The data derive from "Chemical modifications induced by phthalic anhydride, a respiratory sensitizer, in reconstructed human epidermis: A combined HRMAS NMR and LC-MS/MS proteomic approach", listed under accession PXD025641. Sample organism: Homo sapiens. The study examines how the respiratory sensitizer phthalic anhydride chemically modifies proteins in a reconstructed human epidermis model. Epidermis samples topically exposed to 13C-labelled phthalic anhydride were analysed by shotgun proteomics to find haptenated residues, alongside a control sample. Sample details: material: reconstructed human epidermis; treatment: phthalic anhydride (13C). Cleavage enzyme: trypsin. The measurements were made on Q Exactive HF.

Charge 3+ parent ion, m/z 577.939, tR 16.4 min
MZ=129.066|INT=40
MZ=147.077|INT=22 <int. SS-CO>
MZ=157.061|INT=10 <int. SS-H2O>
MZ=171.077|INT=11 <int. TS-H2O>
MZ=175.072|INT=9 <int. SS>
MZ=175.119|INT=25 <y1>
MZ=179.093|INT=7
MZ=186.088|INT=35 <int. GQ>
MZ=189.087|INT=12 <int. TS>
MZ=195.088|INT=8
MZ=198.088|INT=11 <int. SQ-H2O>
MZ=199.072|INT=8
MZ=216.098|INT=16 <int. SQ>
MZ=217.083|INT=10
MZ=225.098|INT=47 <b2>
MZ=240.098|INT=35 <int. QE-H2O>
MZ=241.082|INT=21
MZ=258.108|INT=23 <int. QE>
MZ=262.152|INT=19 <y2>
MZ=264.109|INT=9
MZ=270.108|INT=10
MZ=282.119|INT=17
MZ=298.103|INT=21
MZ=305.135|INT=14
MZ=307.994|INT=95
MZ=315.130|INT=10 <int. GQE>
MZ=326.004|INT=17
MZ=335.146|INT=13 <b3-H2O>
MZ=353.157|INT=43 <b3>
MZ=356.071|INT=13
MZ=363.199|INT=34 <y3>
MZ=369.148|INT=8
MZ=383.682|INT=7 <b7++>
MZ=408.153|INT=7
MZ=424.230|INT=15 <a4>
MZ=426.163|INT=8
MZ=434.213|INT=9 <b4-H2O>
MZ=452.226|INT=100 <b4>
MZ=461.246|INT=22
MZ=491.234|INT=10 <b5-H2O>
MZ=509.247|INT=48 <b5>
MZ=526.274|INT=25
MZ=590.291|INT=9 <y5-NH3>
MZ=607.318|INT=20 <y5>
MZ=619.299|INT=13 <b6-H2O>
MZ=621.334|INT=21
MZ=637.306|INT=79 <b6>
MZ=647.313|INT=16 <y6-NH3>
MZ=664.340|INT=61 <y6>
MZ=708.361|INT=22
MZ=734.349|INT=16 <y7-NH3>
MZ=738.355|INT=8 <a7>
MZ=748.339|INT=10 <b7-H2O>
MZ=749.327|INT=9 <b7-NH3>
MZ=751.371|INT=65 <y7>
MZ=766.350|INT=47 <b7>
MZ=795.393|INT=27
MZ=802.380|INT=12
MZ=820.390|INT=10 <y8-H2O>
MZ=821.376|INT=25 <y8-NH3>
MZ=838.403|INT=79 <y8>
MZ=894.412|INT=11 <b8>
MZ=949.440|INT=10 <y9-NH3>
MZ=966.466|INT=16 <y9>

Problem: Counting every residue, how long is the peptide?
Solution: Its length is 16 residues.

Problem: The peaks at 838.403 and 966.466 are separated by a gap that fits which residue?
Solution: With a residue mass of 128.059, glutamine (Q) matches the gap of 128.063.

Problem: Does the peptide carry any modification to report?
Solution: Yep: citrullination on R13.

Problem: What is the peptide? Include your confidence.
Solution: HSQVGQEQSSGSR[Deamidated]TSR (probable)

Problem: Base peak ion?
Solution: The m/z 452.226 peak is b4, meaning the first 4 residues (HSQV), charge 1+.

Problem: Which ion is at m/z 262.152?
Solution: m/z 262.152 = y2; the last 2 residues (SR), charge 1+.